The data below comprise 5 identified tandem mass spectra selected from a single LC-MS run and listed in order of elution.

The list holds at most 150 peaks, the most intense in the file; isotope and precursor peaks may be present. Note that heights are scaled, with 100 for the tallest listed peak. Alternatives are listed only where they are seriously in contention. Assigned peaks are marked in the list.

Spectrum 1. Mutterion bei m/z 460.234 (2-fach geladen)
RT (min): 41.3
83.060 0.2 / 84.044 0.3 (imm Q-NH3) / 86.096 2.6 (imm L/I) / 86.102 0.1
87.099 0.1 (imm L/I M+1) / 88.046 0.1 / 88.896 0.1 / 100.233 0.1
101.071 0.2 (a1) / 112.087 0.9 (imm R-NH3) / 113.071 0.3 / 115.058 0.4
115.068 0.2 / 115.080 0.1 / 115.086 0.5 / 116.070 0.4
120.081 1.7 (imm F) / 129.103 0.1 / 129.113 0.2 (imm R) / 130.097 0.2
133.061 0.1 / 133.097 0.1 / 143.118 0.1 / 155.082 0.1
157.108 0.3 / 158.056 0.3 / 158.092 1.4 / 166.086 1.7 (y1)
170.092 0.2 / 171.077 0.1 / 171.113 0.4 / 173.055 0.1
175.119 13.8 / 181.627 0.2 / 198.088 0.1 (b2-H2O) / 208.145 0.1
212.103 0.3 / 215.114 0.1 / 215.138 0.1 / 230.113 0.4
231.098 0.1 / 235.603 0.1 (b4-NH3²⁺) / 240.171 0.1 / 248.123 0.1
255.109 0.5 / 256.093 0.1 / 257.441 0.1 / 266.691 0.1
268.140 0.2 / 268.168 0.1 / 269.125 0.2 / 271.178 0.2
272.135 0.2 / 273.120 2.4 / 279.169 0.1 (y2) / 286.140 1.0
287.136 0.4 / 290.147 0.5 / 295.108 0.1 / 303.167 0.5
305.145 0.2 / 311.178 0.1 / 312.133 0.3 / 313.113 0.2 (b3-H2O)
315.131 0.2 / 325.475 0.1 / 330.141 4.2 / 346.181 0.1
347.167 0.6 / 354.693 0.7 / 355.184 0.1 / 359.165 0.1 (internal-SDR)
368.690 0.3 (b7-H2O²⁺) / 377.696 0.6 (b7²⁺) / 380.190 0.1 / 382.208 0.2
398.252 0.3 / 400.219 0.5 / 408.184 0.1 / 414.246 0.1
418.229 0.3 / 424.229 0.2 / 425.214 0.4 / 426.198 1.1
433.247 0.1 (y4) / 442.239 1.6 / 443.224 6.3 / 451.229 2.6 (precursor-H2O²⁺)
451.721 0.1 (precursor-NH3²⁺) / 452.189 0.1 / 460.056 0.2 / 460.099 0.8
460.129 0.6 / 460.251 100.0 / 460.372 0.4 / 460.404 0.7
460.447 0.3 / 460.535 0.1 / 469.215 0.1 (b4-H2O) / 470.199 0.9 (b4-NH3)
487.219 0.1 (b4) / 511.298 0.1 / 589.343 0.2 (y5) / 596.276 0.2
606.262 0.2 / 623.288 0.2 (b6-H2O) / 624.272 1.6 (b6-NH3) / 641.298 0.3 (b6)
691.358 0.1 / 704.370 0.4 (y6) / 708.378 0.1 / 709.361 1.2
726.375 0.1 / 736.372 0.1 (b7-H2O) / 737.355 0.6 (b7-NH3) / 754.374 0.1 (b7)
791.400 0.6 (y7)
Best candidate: QSDRPGIF
Confidence in the match: very high
Mods: none; Matched intensity: 10%; Cleavage: one end was not made by the enzyme

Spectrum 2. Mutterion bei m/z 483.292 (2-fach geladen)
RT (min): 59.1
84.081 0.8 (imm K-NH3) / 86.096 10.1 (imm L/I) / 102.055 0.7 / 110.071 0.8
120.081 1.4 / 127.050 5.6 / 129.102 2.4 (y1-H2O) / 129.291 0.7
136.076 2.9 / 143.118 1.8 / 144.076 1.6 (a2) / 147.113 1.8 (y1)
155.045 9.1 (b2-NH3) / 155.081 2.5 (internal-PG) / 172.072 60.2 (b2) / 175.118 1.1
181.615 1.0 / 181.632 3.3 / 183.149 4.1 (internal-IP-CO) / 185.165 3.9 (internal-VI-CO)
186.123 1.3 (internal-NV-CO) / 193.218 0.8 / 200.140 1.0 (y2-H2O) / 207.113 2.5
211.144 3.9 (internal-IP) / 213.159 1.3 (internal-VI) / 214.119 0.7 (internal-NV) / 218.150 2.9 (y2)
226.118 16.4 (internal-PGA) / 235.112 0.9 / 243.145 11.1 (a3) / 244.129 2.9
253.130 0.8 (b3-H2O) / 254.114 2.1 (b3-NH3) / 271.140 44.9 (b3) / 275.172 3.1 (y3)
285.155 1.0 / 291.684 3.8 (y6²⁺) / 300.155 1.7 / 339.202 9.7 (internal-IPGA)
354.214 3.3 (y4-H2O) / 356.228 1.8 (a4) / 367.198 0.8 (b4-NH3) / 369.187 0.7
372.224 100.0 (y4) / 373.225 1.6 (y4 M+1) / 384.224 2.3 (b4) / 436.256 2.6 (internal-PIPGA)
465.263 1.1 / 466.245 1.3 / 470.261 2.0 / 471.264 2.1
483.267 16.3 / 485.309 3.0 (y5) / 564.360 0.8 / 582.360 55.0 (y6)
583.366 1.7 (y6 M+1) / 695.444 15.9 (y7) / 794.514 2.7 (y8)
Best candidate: GNVIPIPGAK
Confidence in the match: very high
Mods: none; Matched intensity: 88%; Cleavage: one end was not made by the enzyme

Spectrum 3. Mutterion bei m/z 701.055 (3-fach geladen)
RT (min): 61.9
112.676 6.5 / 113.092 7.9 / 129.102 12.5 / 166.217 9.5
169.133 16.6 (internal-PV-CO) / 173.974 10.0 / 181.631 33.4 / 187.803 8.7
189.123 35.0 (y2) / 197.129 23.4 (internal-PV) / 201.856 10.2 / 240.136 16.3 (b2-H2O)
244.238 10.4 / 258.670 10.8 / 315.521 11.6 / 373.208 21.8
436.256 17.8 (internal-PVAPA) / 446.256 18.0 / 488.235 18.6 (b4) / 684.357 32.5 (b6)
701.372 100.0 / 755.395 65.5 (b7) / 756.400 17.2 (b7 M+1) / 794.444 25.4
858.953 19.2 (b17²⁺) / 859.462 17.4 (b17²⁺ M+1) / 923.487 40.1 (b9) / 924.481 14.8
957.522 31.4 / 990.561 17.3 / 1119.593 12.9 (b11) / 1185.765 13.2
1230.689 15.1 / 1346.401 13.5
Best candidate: KEETPVAPAPVETKPAAPVVA
Confidence in the match: high
Mods: none; Matched intensity: 45%; Cleavage: one end was not made by the enzyme

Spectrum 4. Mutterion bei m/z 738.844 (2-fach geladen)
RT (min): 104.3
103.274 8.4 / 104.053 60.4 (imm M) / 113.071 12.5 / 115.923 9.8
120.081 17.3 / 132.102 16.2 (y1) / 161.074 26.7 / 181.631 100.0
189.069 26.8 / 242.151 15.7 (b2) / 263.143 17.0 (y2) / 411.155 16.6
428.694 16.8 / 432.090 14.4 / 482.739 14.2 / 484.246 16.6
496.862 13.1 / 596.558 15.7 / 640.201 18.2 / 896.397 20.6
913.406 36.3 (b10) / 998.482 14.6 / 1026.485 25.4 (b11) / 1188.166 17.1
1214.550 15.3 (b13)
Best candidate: LQAGNGEEGGLMGML
Confidence in the match: high
Mods: none; Matched intensity: 33%; Cleavage: one end was not made by the enzyme

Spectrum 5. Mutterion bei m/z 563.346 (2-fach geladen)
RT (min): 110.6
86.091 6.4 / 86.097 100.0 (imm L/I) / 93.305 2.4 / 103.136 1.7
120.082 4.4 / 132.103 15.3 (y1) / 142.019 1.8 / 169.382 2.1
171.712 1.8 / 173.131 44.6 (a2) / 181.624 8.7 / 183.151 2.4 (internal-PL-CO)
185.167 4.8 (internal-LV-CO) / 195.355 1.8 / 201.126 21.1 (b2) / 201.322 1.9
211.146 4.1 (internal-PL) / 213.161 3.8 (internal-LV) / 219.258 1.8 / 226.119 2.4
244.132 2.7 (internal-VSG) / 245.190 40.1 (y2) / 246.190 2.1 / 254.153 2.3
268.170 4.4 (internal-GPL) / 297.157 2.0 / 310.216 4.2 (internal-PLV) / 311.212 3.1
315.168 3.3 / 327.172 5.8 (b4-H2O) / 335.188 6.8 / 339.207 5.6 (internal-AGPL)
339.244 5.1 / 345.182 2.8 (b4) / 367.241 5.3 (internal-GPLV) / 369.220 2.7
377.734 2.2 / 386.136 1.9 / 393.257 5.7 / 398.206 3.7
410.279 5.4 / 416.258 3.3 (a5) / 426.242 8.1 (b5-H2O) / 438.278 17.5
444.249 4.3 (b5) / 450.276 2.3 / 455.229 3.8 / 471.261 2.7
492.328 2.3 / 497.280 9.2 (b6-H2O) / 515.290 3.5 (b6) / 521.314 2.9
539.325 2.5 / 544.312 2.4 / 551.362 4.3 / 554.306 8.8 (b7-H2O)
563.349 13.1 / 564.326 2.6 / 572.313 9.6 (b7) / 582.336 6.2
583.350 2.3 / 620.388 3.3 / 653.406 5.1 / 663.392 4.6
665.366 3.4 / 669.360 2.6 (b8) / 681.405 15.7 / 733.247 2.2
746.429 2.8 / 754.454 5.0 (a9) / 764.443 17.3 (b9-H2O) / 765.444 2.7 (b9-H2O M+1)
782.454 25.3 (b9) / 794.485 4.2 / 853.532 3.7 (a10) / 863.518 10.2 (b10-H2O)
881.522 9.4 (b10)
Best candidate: TVSGVAGPLVIL
Confidence in the match: very high
Mods: none; Matched intensity: 67%; Cleavage: one end was not made by the enzyme

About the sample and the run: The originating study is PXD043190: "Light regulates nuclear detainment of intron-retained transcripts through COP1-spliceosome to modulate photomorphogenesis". The analysed material came from Arabidopsis thaliana. Recorded for this sample: genotype: DCS1 overexpression (YFP tag); treatment: immunoprecipitation bait DCS1 (YFP tag). Digestion enzyme: trypsin. Which instrument and fragmentation? Orbitrap Fusion and HCD.